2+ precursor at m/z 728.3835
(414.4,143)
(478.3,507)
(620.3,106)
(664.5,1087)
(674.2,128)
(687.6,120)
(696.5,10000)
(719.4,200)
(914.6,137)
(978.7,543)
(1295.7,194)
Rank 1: (tmtpro)-AGLGM(ox)LDGM(ox)VR
Confidence in the match: about even
Lower-ranked matches: -
Assigned peaks: 478.3 (y4), 719.4 (precursor-H2O++), 978.7 (b7)

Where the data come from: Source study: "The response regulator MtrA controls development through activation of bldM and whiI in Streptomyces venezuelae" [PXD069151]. Sample from Streptomyces venezuelae. The digest was prepared with trypsin. Mass spectrometer Orbitrap Eclipse, fragmentation CID. Expect fragment mass errors of up to 0.5 m/z.